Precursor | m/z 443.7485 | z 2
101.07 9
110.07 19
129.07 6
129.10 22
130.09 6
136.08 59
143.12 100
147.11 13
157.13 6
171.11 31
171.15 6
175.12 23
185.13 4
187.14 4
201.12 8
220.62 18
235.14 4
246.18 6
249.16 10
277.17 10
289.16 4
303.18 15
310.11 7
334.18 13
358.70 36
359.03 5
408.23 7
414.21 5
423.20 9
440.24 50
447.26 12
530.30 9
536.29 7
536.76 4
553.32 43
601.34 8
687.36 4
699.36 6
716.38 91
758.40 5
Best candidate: AVYLHQR, 99%
PTMs: none | Chemical formula: C40H63N13O10 | Theoretical neutral mass: 885.4821 Da | Precursor mass error: +0.4 ppm | Share of listed intensity explained: 75% | Bond coverage: 6 of 6 | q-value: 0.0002 | Precursor neutral mass: 885.482 Da | Order not shown by the fragments: none
Annotated peaks:
y1+: 175.12
y2+: 303.18
y3+: 440.24
y4+: 553.32
y4++: 277.17
y5+: 716.38
y5++: 358.70
y6++: 408.23
b2+: 171.11
b3+: 334.18
b4+: 447.26
y5-NH3+: 699.36
a2+: 143.12
YLH internal: 414.21
immonium Q: 101.07
immonium H: 110.07
immonium Y: 136.08

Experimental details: Enzyme used for proteolysis: trypsin. Spectra were recorded on Orbitrap Exploris 480 using HCD fragmentation.